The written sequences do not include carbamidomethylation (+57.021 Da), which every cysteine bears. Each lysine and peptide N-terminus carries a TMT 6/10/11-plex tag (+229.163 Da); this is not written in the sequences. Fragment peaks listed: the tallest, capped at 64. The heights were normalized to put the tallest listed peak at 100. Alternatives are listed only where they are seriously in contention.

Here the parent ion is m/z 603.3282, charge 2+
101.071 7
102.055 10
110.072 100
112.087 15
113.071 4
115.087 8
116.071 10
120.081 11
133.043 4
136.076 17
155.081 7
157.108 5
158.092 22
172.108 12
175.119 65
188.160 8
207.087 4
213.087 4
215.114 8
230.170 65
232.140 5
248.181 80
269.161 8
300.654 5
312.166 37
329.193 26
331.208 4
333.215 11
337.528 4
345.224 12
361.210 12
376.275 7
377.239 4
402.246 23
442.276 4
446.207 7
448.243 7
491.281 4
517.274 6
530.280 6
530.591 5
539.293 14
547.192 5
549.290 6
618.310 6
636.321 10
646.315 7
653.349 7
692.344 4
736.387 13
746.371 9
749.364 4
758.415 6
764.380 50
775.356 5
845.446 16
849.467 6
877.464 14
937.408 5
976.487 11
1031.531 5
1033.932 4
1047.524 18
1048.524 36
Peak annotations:
y1 175.119
y2 232.140
y3 329.193
y4 442.276
y7 758.415
y8 845.446
b1 361.210
b2 448.243
b3 549.290
b4 636.321
b5 764.380
b6 877.464
b8 1031.531
y1-18 157.108
y1-17 158.092
y2-17 215.114
y3-17 312.166
b4-18 618.310
b5-18 746.371
a1 333.215
a5 736.387
a6 849.467
imm Q 101.071
imm R-17 112.087
whole tag 230.170
Top candidate: MSTSQIPGR [almost certain]
Molecular formula: C47[13C]4H89N14[15N]O16S
Backbone bonds with an ion: 8 of 8
Measured neutral mass: 1204.642 Da
Residues the ladder does not order: none

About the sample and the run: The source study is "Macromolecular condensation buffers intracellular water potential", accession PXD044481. Organism of origin: Mus musculus. Recorded for this sample: material: primary lung fibroblasts; tmt channels: control, hypoosmotic, hyperosmotic, low temperature, high temperature (duplicates) mixed in one run. The digest was prepared with trypsin. Acquisition: HCD on Q Exactive.